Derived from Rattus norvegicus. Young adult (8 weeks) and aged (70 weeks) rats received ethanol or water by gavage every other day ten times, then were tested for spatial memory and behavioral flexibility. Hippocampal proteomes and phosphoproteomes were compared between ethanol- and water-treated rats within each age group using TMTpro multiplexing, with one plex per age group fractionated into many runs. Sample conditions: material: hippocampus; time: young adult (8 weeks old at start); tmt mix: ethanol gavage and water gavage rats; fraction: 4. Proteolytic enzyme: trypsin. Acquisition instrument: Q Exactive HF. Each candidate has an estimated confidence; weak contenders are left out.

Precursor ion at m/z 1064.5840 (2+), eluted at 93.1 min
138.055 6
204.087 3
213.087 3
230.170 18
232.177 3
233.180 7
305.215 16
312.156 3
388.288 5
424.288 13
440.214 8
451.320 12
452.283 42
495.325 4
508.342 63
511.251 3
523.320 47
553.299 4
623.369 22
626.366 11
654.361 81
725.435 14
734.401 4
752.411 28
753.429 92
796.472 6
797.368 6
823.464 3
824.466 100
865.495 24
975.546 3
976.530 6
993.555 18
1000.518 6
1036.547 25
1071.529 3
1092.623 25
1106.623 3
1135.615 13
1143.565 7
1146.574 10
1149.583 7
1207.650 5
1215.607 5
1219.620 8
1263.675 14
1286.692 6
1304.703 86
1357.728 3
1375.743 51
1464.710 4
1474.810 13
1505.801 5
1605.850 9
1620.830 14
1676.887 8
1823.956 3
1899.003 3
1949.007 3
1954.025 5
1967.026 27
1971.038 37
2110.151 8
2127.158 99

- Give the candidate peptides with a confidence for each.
  [+304.2071]-FAMVAPDVQIEDGK[+304.2071] (almost certain)

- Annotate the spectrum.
  451.32 y1; 508.34 y2; 623.37 y3; 752.41 y4; 865.50 y5; 993.56 y6; 1092.62 y7; 1207.65 y8; 1304.70 y9; 1375.74 y10; 1474.81 y11; 1605.85 y12; 1676.89 y13; 452.28 b1; 523.32 b2; 654.36 b3; 753.43 b4; 824.47 b5; 1036.55 b7; 1135.62 b8; 1263.68 b9; 1505.80 b11; 1620.83 b12; 734.40 y4-H2O; 975.55 y6-H2O; 976.53 y6-NH3; 1286.69 y9-H2O; 1357.73 y10-H2O; 424.29 a1; 495.33 a2; 626.37 a3; 725.44 a4; 796.47 a5; 213.09 PD internal; 312.16 PDV internal; 440.21 PDVQ internal; 553.30 PDVQI internal; 305.22 whole tag

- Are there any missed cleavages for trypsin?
  Zero missed sites.

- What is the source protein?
  SUMO-activating enzyme subunit 2 (Uba2, B1WC32), residues 472 to 485.

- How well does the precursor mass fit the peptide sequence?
  Referenced to the computed m/z of 1064.5838, the error is +0.2 ppm.

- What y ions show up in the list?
  y1, y2, y3, y4, y5, y6, y7, y8, y9, y10, y11, y12 and y13.